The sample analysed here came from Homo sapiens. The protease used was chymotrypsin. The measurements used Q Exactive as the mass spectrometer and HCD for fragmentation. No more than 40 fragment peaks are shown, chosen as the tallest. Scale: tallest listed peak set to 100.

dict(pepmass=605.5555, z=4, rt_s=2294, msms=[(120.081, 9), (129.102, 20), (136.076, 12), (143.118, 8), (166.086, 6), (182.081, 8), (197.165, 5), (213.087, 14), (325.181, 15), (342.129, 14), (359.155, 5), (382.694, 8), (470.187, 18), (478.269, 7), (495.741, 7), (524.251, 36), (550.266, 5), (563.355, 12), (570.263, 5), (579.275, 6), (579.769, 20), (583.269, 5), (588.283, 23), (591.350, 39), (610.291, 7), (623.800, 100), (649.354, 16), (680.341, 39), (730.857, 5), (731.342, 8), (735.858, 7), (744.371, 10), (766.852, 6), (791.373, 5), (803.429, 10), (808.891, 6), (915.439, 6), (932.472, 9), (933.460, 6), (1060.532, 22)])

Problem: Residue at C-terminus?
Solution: The residue is phenylalanine (F).

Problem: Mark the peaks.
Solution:
mz,ion
166.086,y1
649.354,y6
325.181,y6^2+
382.694,y7^2+
495.741,y9^2+
524.251,y10^2+
588.283,y11^2+
623.800,y12^2+
680.341,y13^2+
744.371,y14^2+
808.891,y15^2+
610.291,y17^3+
478.269,b4
591.350,b5
803.429,b7
932.472,b8
1060.532,b9
579.275,y11-H2O^2+
579.769,y11-NH3^2+
735.858,y14-NH3^2+
915.439,b8-NH3
563.355,a5
213.087,internal PD
342.129,internal PDE
470.187,internal PDEQ
583.269,internal PDEQI
120.081,immonium F
136.076,immonium Y

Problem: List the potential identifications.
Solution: KVSYIPDEQIAQGPEN[Deamidated]GRRGGF (confidence 99%)